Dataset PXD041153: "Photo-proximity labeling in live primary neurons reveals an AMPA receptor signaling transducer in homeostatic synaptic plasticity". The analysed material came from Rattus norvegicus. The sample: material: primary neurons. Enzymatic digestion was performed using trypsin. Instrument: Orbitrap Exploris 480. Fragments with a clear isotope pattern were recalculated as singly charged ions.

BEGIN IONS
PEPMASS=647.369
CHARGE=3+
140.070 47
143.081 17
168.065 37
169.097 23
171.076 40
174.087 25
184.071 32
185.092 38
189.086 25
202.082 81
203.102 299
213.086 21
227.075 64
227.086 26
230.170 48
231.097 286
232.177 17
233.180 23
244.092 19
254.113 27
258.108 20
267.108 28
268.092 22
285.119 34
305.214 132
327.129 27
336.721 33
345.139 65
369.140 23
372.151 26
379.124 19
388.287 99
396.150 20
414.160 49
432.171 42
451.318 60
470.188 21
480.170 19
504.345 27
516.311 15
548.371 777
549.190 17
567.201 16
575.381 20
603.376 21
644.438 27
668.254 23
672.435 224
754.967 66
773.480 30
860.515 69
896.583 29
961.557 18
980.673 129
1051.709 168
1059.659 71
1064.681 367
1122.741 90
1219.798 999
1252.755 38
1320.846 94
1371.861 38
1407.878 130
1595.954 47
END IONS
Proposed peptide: TENSTSTPAAK(+304.21)PK(+304.21) (prob. 99%)
Bonds covered: 11 of 12
Protein's organism: Rattus norvegicus
What each peak is: y1 (451.318), y2 (548.371), y3 (980.673), y4 (1051.709), y5 (1122.741), y6 (1219.798), y7 (1320.846), y8 (1407.878), y9(2+) (754.967), y10 (1595.954), b2 (231.097), b3 (345.139), b4 (432.171), b2-H2O (213.086), b3-H2O (327.129), b4-H2O (414.160), a2 (203.102), AA internal (143.081), PA internal (169.097), ST-H2O internal (171.076), NS-CO internal (174.087), NS-H2O internal (184.071), ST internal (189.086), NS internal (202.082), EN internal (244.092), AK(+304.21) internal (504.345), AAK(+304.21) internal (575.381), PAAK(+304.21) internal (672.435), intact tag (305.214)